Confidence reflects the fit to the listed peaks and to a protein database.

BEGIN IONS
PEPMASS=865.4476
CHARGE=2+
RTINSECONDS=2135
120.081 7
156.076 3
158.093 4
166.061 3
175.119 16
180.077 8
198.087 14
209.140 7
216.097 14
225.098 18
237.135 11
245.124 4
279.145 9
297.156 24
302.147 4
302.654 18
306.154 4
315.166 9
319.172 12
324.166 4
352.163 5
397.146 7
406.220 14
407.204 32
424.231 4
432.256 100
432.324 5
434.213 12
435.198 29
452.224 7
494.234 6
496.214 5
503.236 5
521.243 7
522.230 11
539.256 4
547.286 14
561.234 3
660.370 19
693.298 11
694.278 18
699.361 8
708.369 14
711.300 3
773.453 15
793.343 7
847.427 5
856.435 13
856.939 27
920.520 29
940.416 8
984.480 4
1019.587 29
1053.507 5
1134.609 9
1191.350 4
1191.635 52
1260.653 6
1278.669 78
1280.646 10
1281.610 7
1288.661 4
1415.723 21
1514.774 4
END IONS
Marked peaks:
ion	m/z
y1	175.119
y3	319.172
y4	432.256
y5	547.286
y6	660.370
y7	773.453
y8	920.520
y9	1019.587
y10	1134.609
y11	1191.635
y12	1278.669
y13	1415.723
y13++	708.369
b2	216.097
b3	315.166
b4	452.224
b5	539.256
b7	711.300
y1-NH3	158.093
y2-NH3	245.124
y3-NH3	302.147
y12-H2O	1260.653
y13-H2O++	699.361
b2-H2O	198.087
b3-H2O	297.156
b4-H2O	434.213
b4-NH3	435.198
b5-H2O	521.243
b5-NH3	522.230
b7-H2O	693.298
b7-NH3	694.278
b8-NH3	793.343
b9-NH3	940.416
b10-NH3	1053.507
b12-NH3	1281.610
a4	424.231
prec-H2O++	856.435
prec-NH3++	856.939
VH-CO internal	209.140
HS internal	225.098
VH internal	237.135
SVH-H2O internal	306.154
SVH internal	324.166
HSGD internal	397.146
F immonium	120.081
Candidate: QSVHSGDVFILDLGSR (confidence 0.99)
Mods: none
Elemental formula: C75H120N22O25
Error: +0.7 ppm
Explained intensity: 83%
Cleavages seen: 13 of 15
Order taken from the database: Q1-S2, G14-S15

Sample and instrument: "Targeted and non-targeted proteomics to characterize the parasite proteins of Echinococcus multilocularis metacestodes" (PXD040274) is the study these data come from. Species sampled: Echinococcus multilocularis. The sample: material: metacestode vesicle tissue; method: nanoLC C18, Q Exactive, data-dependent label-free. The peptides come from proteins digested with trypsin. Ions fragmented via HCD.